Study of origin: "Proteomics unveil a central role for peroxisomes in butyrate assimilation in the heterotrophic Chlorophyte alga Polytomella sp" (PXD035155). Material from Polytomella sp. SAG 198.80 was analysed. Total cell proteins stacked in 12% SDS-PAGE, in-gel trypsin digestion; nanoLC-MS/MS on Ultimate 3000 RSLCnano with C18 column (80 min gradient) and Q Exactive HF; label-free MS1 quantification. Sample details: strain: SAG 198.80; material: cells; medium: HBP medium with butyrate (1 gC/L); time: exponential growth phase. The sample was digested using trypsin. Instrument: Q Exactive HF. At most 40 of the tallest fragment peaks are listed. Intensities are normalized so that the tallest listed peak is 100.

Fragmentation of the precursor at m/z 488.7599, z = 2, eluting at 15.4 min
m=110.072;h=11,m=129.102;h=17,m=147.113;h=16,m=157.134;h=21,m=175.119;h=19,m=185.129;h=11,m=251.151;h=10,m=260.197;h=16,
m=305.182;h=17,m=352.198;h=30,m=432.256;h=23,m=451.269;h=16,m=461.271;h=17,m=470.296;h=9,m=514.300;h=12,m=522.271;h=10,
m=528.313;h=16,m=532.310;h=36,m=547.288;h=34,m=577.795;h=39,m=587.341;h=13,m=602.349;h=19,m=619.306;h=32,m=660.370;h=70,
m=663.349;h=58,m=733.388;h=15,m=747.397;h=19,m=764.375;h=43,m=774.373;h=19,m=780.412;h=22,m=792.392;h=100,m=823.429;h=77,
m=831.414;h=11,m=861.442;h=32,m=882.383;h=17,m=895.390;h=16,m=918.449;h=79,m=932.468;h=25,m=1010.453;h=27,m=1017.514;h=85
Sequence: ALEMAGVSAK [0.99]
Formula: C41H73N11O14S | Calculated mass: 975.5059 Da | Precursor error: -0.7 ppm | Protein match: beta-ketoacyl-[acyl-carrier-protein] synthase III (PPAR00522_LOCUS7390, A0A7S0USX3) | Protein positions: 114-123 | Order not fixed by the main ion series: A1-L2, G6-V7, S8-A9
Fragment matches:
792.39 y8
663.35 y7
532.31 y6
157.13 a2
461.27 y5
305.18 y3
129.10 y1-H2O
147.11 y1
514.30 y6-H2O
185.13 b2